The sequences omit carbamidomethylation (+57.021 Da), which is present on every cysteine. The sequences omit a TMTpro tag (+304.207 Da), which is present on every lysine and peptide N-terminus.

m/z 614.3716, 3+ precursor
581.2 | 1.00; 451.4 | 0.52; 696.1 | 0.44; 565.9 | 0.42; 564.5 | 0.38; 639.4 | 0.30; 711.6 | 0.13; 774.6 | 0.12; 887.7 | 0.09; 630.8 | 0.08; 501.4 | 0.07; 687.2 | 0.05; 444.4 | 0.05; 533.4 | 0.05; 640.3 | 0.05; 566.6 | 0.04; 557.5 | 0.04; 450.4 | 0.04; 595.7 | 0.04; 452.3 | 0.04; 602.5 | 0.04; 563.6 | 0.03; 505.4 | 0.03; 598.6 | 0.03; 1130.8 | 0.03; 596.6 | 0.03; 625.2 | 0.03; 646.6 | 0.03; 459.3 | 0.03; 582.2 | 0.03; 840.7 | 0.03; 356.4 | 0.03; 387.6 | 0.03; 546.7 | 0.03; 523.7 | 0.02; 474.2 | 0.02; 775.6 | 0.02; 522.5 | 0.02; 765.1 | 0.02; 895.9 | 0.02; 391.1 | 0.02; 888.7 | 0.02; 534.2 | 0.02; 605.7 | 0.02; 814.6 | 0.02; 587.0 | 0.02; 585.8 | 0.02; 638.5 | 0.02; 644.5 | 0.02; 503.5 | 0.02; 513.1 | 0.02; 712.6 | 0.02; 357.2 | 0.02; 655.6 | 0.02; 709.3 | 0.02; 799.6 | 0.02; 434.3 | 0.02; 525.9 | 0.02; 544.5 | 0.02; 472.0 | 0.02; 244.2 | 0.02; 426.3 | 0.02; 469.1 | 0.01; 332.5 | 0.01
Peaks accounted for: 451.4: y1+, 564.5: y2+, 711.6: y3+, 356.4: y3++, 840.7: y4+, 598.6: y7++, 533.4: b2+, 774.6: b4+, 887.7: b5+, 444.4: b5++, 501.4: b6++, 1130.8: b7+, 565.9: b7++, 639.4: b8++, 696.1: b9++, 505.4: a2+, 452.3: y1+ M+1, 534.2: b2+ M+1, 712.6: y3+ M+1, 775.6: b4+ M+1, 888.7: b5+ M+1
Candidates:
#1 EVLQLNEFLK - 99%
Modified residues: only the fixed ones | Monoisotopic mass: 1840.0955 Da | Error: -1.4 ppm | Bonds covered: 8 of 9 | Protein: Centrosomal protein of 85 kDa-like (CEP85L, Q5SZL2) | Position in protein: 454-463 | Precursor neutral mass: 1840.093 Da | Order taken from the database: E1-V2

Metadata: Species sampled: Homo sapiens. Conditions of this sample: strain: HEK293T; material: cell lysate, soluble fraction after heating; treatment: thermal gradient 42-62 °C (PISA). Proteins were subjected to digestion with trypsin. Peptides were fragmented with CID and the spectra were recorded on Orbitrap Eclipse. Fragment m/z values are accurate only to about 0.5.